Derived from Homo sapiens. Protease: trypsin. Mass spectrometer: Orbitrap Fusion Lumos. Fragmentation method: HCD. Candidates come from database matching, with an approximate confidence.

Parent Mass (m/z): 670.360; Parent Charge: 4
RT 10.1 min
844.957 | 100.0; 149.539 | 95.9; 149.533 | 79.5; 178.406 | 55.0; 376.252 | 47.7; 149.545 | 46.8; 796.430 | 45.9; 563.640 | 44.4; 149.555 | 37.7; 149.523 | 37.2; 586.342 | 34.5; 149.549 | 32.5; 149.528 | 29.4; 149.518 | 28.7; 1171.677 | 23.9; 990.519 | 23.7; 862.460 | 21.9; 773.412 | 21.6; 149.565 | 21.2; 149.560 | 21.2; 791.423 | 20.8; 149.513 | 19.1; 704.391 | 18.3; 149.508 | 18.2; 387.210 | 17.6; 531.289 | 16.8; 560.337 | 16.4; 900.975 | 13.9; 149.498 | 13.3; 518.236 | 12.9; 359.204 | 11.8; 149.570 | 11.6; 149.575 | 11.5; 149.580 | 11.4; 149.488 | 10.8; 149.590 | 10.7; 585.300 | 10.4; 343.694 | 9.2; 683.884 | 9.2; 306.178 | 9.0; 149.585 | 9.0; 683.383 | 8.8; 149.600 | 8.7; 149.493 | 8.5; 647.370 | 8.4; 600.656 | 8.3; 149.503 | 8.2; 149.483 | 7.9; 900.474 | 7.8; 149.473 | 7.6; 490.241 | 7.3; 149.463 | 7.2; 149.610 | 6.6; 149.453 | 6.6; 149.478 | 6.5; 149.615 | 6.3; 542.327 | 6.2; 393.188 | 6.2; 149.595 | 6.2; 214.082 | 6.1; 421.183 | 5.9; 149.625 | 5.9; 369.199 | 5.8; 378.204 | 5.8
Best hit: [TMTpro]-APSSGSAQPPEGHPGK[TMTpro]PEPSR 99%
Theoretical neutral mass: 2677.4069 Da | Share of listed intensity explained: 41% | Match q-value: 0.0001 | Protein match: Calcineurin-binding protein cabin-1 (CABIN1, Q9Y6J0) | Neutral mass: 2677.411 Da | Stretches of unproven order: P2-S3, P10-E11, G12-H13, P14-K16, P17-E18, P19-R21
Assignments:
844.957 → y13 2+
376.252 → b1
796.430 → y12 2+
563.640 → y13 3+
586.342 → y8 2+
1171.677 → y8
990.519 → b8
862.460 → b7
773.412 → b6-H2O
791.423 → b6
704.391 → b5
531.289 → y12 3+
560.337 → b3
900.975 → y14-NH3 2+ isotope
518.236 → PPEGH internal
359.204 → y3
585.300 → y5
683.884 → y10 2+ isotope
683.383 → y10 2+
647.370 → b4
900.474 → y14-NH3 2+
542.327 → b3-H2O
421.183 → PEGH internal